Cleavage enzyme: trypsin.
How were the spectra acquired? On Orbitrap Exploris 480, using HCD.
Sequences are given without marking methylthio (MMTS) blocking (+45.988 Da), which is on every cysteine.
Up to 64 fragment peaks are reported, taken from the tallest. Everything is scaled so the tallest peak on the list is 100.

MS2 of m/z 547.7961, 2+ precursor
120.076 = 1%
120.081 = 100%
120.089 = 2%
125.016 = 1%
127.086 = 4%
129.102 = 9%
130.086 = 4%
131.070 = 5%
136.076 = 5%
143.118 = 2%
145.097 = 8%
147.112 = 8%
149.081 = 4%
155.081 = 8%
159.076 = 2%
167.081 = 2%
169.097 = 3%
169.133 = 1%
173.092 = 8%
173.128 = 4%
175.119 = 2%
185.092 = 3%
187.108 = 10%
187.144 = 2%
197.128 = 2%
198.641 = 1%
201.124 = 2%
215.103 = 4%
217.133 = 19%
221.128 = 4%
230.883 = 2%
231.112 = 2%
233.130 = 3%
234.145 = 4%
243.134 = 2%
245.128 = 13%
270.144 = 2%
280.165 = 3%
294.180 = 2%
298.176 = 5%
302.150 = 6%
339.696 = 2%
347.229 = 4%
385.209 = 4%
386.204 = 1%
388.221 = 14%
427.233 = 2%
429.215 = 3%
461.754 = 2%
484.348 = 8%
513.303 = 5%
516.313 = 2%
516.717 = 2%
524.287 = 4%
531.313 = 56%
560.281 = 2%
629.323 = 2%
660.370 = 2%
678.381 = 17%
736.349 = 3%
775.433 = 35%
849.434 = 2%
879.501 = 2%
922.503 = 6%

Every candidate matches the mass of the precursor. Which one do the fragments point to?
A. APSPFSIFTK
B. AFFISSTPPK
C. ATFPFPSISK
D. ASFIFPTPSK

Answer: C
Matched b and y fragment ions: 3 for A, 1 for B, 11 for C and 3 for D.

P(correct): 0.99
What each peak is: 120.081 imm(F), 531.313 y5+, 775.433 y7+, 217.133 int FP-CO, 678.381 y6+, 388.221 y7++, 245.128 int FP, 129.102 y1-H2O+, 173.092 b2+, 155.081 b2-H2O+, 147.112 y1+, 145.097 a2+, 302.150 b3-H2O+, 922.503 y8+, 513.303 y5-H2O+, 298.176 int PSI, 234.145 y2+, 130.086 y1-NH3+, 385.209 int PSIS, 347.229 y3+, 173.128 int SI-CO, 280.165 int PSI-H2O, 185.092 int PS, 429.215 int PFPS, 461.754 y8++, 660.370 y6-H2O+, 201.124 int SI, 339.696 y6++, 167.081 int PS-H2O